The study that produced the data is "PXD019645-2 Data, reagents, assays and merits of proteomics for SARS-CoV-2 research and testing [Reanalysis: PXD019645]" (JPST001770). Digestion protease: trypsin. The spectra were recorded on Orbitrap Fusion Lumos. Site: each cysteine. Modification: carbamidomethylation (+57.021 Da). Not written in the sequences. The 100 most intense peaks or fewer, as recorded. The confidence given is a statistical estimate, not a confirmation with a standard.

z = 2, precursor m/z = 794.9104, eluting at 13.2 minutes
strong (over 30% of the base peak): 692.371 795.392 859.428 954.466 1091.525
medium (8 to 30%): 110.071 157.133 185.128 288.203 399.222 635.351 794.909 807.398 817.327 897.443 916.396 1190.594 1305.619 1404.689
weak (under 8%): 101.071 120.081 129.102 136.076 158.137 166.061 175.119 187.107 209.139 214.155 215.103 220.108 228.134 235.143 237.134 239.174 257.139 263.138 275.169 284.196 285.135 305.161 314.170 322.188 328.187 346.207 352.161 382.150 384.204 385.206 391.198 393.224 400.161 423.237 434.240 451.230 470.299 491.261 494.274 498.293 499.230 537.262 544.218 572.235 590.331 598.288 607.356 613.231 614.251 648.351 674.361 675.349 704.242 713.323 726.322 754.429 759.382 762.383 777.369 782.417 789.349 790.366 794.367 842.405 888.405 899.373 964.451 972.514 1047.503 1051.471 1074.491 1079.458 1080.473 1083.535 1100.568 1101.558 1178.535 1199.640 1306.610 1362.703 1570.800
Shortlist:
1) AIVDVHFDPTTAFR - 99%
Molecular formula: C73H109N19O21; Monoisotopic mass: 1587.8045 Da; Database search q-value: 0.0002; Order not fixed by the main ion series: A1-I2, P9-T10
Marked peaks: 110.071 immonium H, 120.081 immonium F, 157.133 a2, 158.137 a2 iso1, 175.119 y1, 185.128 b2, 187.107 VD-CO internal, 209.139 VH-CO internal, 215.103 VD internal, 237.134 VH internal, 257.139 HF-CO internal, 284.196 b3, 285.135 HF internal, 305.161 y2-NH3, 314.170 VDV internal, 322.188 y2, 328.187 IVD internal, 352.161 DVH internal, 384.204 VHF internal, 393.224 y3, 399.222 b4, 400.161 HFD internal, 451.230 VDVH internal, 470.299 a5, 494.274 y4, 498.293 b5, 499.230 DVHF internal, 537.262 y9-H2O²⁺, 607.356 a6, 635.351 b6, 674.361 y6-H2O, 675.349 y6-NH3, 692.371 y6, 782.417 b7, 790.366 y7-NH3, 794.909 precursor²⁺, 807.398 y7, 897.443 b8, 954.466 y8, 1074.491 y9-NH3, 1091.525 y9, 1190.594 y10, 1305.619 y11, 1404.689 y12